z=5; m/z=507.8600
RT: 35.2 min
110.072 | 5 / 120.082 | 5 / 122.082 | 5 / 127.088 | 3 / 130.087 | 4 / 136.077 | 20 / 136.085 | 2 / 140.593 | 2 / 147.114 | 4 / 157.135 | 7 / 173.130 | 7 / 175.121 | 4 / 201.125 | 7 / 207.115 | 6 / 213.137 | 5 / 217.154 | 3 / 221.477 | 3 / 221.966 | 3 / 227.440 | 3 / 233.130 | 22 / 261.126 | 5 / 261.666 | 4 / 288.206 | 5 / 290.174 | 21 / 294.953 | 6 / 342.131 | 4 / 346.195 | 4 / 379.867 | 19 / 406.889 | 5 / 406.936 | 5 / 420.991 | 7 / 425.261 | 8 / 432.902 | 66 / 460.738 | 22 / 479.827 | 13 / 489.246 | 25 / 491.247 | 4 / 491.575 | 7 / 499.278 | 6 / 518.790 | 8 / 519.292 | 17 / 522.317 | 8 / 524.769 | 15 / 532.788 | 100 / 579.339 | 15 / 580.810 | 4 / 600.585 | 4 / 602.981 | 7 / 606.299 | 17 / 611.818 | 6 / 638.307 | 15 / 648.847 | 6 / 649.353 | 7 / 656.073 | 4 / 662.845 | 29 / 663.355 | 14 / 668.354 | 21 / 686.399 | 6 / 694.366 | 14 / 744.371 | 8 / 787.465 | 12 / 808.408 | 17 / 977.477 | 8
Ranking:
  DVLRTDRAHPYYAGPEDGPHLR, probability 99%
Modified residues: none
Theoretical neutral mass: 2534.2415 Da
Protein match: TBC1 domain family member 25 (TBC1D25, Q3MII6)
Protein positions: 291-312
Taxon: Homo sapiens
What each peak is: y1 = 175.12; y2 = 288.21; y3 = 425.26; y3++ = 213.14; y4 = 522.32; y4++ = 261.67; y5 = 579.34; y5++ = 290.17; y6 = 694.37; y8++ = 460.74; y9 = 977.48; y9++ = 489.25; y10++ = 524.77; y11++ = 606.30; y13+++ = 491.25; b9++ = 532.79; b11++ = 662.85; b12++ = 744.37; b14++ = 808.41; PY-CO internal = 233.13; PY internal = 261.13; PED internal = 342.13; Imm-H = 110.07; Imm-Y = 136.08

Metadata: The sample comes from Homo sapiens. For digestion, trypsin was used. Fragmentation | HCD.